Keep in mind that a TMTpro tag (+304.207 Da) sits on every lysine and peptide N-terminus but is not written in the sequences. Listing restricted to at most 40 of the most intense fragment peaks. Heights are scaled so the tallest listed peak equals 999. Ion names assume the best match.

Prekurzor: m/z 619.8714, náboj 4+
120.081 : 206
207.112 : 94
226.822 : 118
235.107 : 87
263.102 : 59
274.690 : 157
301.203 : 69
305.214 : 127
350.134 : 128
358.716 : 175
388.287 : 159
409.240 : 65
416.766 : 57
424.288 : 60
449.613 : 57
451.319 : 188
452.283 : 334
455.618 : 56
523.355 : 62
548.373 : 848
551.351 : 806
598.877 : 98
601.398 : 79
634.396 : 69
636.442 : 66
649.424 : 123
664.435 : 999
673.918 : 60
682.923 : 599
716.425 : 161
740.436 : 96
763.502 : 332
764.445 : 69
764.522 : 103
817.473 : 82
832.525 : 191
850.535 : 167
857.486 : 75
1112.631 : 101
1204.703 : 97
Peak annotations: y1 at 451.319, y2 at 548.373, y2++ at 274.690, y3 at 649.424, y4 at 764.445, y5++ at 598.877, y6++ at 634.396, y7++ at 682.923, y7+++ at 455.618, y8++ at 740.436, y10++ at 857.486, b1 at 452.283, b2 at 551.351, b3 at 664.435, b4 at 763.502, b5 at 850.535, b7 at 1112.631, y7-H2O++ at 673.918, b5-H2O at 832.525, a1 at 424.288, a2 at 523.355, a3 at 636.442, SF-CO internal at 207.112, SF internal at 235.107, FD internal at 263.102, SFD internal at 350.134, PAK internal at 601.398, DPAK internal at 716.425, PAKDT internal at 817.473, imm(F) at 120.081, intact tag at 305.214
Peptide: FVLVSFDPAKDTPK 99%
Monoisotopic mass: 2475.4559 Da
Precursor error: +0.2 ppm
Matched intensity: 88%
Bond coverage: 13 of 13
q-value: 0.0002
Protein's organism: Bdellovibrio bacteriovorus
Precursor neutral mass: 2475.456 Da
Order taken from the database: none

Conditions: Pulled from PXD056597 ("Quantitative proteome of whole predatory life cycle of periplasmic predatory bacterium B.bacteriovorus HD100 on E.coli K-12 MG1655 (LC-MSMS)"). The sample was sourced from Bdellovibrio bacteriovorus HD100. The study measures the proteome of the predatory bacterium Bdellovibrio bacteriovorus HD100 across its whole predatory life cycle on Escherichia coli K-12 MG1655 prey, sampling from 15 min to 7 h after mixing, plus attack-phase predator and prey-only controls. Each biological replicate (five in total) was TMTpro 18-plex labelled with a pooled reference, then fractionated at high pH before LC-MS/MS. The sample: strain: HD100 and K-12 MG1655; material: cell pellet; genotype: wild type; medium: Ca/HEPES buffer. The protease here was trypsin. MS instrument: Orbitrap Fusion Lumos.